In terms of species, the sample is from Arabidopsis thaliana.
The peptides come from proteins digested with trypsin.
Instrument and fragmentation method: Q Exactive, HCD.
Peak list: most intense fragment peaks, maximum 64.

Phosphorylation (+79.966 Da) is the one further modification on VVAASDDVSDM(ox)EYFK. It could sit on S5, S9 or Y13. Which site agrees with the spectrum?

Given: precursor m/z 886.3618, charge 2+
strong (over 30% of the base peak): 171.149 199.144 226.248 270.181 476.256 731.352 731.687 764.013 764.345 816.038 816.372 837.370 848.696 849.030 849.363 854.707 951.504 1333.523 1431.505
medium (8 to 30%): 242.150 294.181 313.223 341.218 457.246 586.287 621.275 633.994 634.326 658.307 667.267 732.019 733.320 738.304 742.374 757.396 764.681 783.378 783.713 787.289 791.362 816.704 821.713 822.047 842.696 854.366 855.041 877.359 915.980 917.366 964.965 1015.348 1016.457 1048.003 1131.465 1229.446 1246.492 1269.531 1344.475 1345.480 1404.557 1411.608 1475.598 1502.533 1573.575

y(7) at 1015.348, y(9) at 1229.446 and y(10) at 1344.475 can be explained by S9 but not by S5. Checked against y(3) at 457.246, y(4) at 586.287 and y(5) at 733.320: S9 fits, no fit for Y13. The site is S9, and the peptide is written VVAASDDVS(ph)DM(ox)EYFK.

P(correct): 99%
Fragment assignments:
mz,ion
171.149,a(2)
199.144,b(2)
270.181,b(3)
1333.523,y(11)-H3PO4
1431.505,y(11)
837.370,parent-H3PO4++
738.304,y(13)-H3PO4++
1015.348,y(7)
1475.598,y(13)-H3PO4
1573.575,y(13)
341.218,b(4)
787.289,y(13)++
294.181,y(2)
1404.557,y(12)-H3PO4
1246.492,y(10)-H3PO4
854.366,parent-CH4SO++
1131.465,y(9)-H3PO4
917.366,y(7)-H3PO4
1502.533,y(12)
733.320,y(5)
1345.480,y(10) iso1
457.246,y(3)
1344.475,y(10)
667.267,y(11)-H3PO4++
877.359,parent-H2O++
586.287,y(4)
313.223,a(4)
1229.446,y(9)
658.307,b(7)
242.150,internal-VAA